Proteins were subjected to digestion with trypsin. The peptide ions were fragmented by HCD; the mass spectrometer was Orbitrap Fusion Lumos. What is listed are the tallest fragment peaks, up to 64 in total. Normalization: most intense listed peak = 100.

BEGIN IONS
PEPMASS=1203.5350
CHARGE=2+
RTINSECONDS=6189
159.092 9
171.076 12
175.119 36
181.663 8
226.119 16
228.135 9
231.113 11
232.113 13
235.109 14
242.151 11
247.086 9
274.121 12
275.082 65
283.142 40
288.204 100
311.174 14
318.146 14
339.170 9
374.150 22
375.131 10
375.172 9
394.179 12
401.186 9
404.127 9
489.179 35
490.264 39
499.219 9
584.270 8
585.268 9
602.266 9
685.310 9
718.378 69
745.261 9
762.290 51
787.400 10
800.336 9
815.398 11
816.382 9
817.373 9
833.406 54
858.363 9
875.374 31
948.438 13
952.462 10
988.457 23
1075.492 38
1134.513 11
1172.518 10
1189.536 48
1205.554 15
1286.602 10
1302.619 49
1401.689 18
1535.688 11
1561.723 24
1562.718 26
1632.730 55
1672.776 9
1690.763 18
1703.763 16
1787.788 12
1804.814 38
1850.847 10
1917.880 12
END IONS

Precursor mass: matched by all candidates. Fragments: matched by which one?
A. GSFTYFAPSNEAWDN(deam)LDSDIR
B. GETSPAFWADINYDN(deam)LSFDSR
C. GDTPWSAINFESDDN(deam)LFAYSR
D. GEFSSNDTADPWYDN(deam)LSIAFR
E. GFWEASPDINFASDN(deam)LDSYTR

Option A.

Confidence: very high, 99%
Marked peaks: 288.204 y2+; 718.378 y6+; 1632.730 y14+; 833.406 y7+; 490.264 y4+; 175.119 y1+; 1703.763 y15+; 1205.554 y10+; 948.438 y8+; 274.121 b3-H2O+; 1535.688 y13+; 1134.513 y9+; 815.398 y7-H2O+; 1850.847 y16+; 499.219 int SFTY; 375.172 b4-H2O+; 816.382 y7-NH3+; 685.310 b6-H2O+; 159.092 immonium W